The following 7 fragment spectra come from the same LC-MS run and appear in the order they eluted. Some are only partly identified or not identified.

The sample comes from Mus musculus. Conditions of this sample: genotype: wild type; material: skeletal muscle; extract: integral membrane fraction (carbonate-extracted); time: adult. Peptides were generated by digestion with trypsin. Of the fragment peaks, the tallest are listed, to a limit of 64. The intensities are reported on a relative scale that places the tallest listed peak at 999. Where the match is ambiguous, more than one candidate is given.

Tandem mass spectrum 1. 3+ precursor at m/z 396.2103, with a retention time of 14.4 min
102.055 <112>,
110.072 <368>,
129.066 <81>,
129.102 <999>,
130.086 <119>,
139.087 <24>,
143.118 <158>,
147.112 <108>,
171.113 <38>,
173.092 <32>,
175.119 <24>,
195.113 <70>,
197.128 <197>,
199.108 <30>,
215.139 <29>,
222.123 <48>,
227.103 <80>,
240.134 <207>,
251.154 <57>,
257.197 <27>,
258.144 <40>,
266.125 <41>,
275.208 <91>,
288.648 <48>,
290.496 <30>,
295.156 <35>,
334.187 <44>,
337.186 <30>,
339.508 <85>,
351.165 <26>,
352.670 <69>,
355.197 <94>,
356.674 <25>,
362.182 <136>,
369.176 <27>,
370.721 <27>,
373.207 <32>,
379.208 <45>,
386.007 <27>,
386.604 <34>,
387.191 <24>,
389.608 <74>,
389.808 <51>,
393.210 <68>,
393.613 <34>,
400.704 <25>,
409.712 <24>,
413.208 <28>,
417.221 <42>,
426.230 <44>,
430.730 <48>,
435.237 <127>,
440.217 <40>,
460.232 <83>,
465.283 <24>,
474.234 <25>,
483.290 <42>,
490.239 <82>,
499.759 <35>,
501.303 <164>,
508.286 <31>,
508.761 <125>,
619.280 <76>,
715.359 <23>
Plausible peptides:
#1 AVPSKN[Deamidated]EERR - 98%
Elemental formula: C48H83N17O18; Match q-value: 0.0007
What each peak is: 175.119 -> y1+, 295.156 -> y4++, 352.670 -> y5++, 460.232 -> y7++, 508.761 -> y8++, 339.508 -> y8+++, 171.113 -> b2+, 355.197 -> b4+, 483.290 -> b5+, 222.123 -> y3-NH3++, 499.759 -> y8-H2O++, 337.186 -> b4-H2O+, 465.283 -> b5-H2O+, 143.118 -> a2+, 102.055 -> imm. E

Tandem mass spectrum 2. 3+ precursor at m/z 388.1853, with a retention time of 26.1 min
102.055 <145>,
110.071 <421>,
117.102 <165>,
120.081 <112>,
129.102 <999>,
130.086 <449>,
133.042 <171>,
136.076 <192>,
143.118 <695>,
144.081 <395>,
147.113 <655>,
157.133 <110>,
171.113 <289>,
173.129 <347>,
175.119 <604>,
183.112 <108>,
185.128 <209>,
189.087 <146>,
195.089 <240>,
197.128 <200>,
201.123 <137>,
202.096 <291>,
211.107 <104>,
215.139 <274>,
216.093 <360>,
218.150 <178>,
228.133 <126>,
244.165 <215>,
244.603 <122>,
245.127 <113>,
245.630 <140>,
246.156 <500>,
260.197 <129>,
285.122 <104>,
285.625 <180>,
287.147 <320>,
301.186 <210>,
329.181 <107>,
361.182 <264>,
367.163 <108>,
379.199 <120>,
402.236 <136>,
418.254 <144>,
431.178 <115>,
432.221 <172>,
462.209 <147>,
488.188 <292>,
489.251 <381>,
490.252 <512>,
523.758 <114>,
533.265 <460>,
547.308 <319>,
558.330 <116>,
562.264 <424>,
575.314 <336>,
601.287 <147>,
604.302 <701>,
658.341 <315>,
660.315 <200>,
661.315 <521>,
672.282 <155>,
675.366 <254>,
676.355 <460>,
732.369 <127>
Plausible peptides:
#1 [Formyl]-AHGHGIC[Carbamidomethyl]TGPK - 45%
#2 [Formyl]-AHGHGLC[Carbamidomethyl]TGPK - 45%
The sequence fits with Ile and with Leu.
What each peak is for the leading candidate: 147.113 -> y1+, 244.165 -> y2+, 301.186 -> y3+, 402.236 -> y4+, 562.264 -> y5+, 732.369 -> y7+, 431.178 -> b4+, 216.093 -> b4++, 244.603 -> b5++, 601.287 -> b6+, 129.102 -> y1-H2O+, 130.086 -> y1-NH3+, 110.071 -> imm. H, 133.042 -> imm. C(cam)

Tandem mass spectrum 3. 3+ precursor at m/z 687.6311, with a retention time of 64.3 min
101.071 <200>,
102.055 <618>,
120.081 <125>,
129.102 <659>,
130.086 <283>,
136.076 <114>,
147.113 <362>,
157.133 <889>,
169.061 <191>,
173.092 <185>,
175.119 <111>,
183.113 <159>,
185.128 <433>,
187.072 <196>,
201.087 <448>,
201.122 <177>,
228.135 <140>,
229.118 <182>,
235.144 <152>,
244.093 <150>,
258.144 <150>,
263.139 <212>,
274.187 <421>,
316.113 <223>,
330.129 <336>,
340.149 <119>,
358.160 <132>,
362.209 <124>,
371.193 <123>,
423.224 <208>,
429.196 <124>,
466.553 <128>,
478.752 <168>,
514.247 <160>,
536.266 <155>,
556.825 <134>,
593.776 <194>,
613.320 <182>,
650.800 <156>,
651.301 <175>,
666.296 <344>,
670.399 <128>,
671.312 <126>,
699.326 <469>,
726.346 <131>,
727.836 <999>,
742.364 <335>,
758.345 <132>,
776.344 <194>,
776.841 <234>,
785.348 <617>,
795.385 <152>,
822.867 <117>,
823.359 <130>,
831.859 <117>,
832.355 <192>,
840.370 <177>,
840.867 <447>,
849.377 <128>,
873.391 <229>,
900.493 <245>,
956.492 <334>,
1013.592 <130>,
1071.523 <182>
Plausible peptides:
#1 [Formyl]-SAETEKEMANM[Oxidation]KEDFEK - 25%
#2 [Formyl]-SAETEKEM[Oxidation]ANMKEDFEK - 15%
The doubt is over which residue is modified.
What each peak is for the leading candidate: 147.113 -> y1+, 423.224 -> y3+, 795.385 -> y6+, 758.345 -> y12++, 822.867 -> y13++, 873.391 -> y14++, 187.072 -> b2+, 316.113 -> b3+, 129.102 -> y1-H2O+, 130.086 -> y1-NH3+, 258.144 -> y2-H2O+, 726.346 -> y12-CH4SO++, 169.061 -> b2-H2O+, 666.296 -> parent-CH4SO+++, 102.055 -> imm. E, 120.081 -> imm. F

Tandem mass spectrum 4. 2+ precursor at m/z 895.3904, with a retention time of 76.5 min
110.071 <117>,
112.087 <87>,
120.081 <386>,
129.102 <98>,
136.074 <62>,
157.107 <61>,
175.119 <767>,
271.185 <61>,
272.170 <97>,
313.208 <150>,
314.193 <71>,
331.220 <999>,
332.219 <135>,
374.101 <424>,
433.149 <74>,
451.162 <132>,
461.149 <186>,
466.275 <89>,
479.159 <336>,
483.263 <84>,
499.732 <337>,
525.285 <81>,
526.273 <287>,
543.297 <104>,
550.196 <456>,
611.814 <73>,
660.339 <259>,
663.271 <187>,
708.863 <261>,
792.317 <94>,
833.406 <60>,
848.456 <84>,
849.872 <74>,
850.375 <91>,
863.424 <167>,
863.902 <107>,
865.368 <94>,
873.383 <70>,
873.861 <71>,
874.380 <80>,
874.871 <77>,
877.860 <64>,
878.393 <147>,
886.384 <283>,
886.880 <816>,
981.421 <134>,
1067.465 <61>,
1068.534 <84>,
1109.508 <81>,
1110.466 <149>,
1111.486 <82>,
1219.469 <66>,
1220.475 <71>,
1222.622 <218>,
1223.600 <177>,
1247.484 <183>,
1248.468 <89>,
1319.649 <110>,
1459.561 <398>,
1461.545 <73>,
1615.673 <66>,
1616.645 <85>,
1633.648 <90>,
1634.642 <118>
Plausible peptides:
#1 C[Pyro-carbamidomethyl]TSFALESC[Carbamidomethyl]AHPDRR - 70%
What each peak is: 175.119 -> y1+, 331.220 -> y2+, 543.297 -> y4+, 499.732 -> y8++, 479.159 -> b4+, 550.196 -> b5+, 792.317 -> b7+, 1247.484 -> b11+, 1459.561 -> b13+, 1615.673 -> b14+, 157.107 -> y1-H2O+, 313.208 -> y2-H2O+, 314.193 -> y2-NH3+, 525.285 -> y4-H2O+, 526.273 -> y4-NH3+, 981.421 -> y8-NH3+, 1110.466 -> y9-NH3+, 461.149 -> b4-H2O+, 451.162 -> a4+, 886.384 -> parent-H2O++, 886.880 -> parent-NH3++, 110.071 -> imm. H, 112.087 -> imm. R-NH3, 120.081 -> imm. F

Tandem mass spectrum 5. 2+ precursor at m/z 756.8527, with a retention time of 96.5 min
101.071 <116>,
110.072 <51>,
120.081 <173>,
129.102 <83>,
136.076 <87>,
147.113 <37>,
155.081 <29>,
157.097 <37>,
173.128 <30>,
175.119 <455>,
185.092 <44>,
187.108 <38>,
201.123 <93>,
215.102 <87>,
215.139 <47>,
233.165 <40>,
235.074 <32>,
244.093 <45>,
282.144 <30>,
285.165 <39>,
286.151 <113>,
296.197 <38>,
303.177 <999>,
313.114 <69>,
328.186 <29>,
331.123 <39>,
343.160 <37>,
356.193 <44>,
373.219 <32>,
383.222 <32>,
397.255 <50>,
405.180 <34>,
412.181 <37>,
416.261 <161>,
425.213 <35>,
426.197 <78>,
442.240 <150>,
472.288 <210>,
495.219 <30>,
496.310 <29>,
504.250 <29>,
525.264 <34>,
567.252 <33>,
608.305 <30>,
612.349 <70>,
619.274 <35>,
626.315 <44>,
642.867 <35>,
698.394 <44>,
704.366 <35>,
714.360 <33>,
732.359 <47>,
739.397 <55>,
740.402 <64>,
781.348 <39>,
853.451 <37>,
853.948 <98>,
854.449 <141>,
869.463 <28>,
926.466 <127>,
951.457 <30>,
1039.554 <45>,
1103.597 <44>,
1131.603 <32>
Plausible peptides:
#1 VDISM[Oxidation]GLVDC[Trioxidation]IQR - 90%
Elemental formula: C60H105N17O24S2; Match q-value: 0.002; From protein: Carnitine O-palmitoyltransferase 1, muscle isoform (Cpt1b, Q924X2)
What each peak is: 175.119 -> y1+, 303.177 -> y2+, 416.261 -> y3+, 567.252 -> y4+, 781.348 -> y6+, 951.457 -> y8+, 215.102 -> b2+, 328.186 -> b3+, 619.274 -> b6+, 732.359 -> b7+, 285.165 -> y2-H2O+, 286.151 -> y2-NH3+, 187.108 -> a2+, 704.366 -> a7+, 173.128 -> int(IS-CO), 201.123 -> int(IS), 235.074 -> int(SM[Oxidation]), 405.180 -> int(ISM[Oxidation]G), 101.071 -> imm. Q

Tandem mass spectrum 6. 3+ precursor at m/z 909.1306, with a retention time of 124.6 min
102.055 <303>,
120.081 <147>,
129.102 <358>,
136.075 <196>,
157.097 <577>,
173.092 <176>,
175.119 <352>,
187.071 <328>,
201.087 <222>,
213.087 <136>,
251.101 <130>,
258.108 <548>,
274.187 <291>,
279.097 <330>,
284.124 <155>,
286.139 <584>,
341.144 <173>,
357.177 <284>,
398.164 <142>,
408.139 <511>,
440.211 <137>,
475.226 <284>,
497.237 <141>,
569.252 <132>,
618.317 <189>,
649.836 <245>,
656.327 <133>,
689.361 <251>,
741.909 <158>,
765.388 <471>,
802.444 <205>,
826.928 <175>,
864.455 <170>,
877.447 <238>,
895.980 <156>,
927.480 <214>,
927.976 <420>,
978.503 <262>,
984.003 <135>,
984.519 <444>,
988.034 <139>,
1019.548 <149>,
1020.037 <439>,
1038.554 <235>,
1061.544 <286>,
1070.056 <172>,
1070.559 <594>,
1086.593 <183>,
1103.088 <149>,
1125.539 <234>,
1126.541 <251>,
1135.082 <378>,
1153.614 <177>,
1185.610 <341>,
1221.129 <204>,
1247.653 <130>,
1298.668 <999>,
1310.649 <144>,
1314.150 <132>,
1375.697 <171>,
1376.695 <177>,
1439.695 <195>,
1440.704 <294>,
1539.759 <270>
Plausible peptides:
#1 VGEATETALTTLVEK[Carbamidomethyl]M[Oxidation]NVFNTEVR - 90%
Elemental formula: C116H193N31O42S; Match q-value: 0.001; From protein: Sarcoplasmic/endoplasmic reticulum calcium ATPase 1 (Atp2a1, Q8R429)
What each peak is: 175.119 -> y1+, 274.187 -> y2+, 618.317 -> y5+, 765.388 -> y6+, 864.455 -> y7+, 978.503 -> y8+, 1125.539 -> y9+, 1310.649 -> y10+, 1439.695 -> y11+, 927.480 -> y15++, 984.003 -> y16++, 1019.548 -> y17++, 1070.056 -> y18++, 157.097 -> b2+, 286.139 -> b3+, 357.177 -> b4+, 1375.697 -> y11-CH4SO+, 1061.544 -> y18-NH3++, 440.211 -> b5-H2O+, 569.252 -> b6-H2O+, 129.102 -> a2+, 258.108 -> int(GEA), 102.055 -> imm. E, 120.081 -> imm. F, 927.976 -> y15++ isotope, 1126.541 -> y9+ isotope, 1376.695 -> y11-CH4SO+ isotope, 1440.704 -> y11+ isotope

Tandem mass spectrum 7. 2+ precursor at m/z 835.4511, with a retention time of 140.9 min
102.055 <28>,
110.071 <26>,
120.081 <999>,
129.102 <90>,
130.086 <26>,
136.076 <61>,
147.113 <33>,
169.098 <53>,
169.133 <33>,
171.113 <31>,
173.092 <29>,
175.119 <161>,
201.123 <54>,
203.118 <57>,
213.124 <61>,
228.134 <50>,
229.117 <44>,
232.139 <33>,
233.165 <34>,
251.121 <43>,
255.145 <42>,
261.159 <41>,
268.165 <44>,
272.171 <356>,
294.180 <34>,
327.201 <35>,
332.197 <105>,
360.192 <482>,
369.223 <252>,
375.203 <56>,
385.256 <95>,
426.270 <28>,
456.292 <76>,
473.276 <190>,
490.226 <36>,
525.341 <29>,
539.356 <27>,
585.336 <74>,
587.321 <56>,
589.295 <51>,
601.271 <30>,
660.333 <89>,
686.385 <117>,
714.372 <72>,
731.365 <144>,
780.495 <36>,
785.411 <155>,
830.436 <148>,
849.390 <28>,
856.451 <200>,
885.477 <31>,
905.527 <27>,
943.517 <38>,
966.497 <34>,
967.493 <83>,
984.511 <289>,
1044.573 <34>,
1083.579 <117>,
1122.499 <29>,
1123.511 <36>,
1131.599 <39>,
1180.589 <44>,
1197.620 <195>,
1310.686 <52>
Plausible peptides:
#1 [Formyl]-LAFLNVQAAEEALPR - 90%
Elemental formula: C75H120N20O23; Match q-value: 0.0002; From protein: Glycerol-3-phosphate dehydrogenase, mitochondrial (Gpd2, Q64521)
What each peak is: 175.119 -> y1+, 272.171 -> y2+, 385.256 -> y3+, 456.292 -> y4+, 585.336 -> y5+, 714.372 -> y6+, 785.411 -> y7+, 856.451 -> y8+, 984.511 -> y9+, 1083.579 -> y10+, 1197.620 -> y11+, 213.124 -> b2+, 360.192 -> b3+, 473.276 -> b4+, 587.321 -> b5+, 686.385 -> b6+, 885.477 -> b8+, 255.145 -> y2-NH3+, 966.497 -> y9-H2O+, 967.493 -> y9-NH3+, 1180.589 -> y11-NH3+, 332.197 -> a3+, 228.134 -> int(LN), 233.165 -> int(FL-CO), 261.159 -> int(FL), 327.201 -> int(LNV), 375.203 -> int(FLN), 102.055 -> imm. E, 120.081 -> imm. F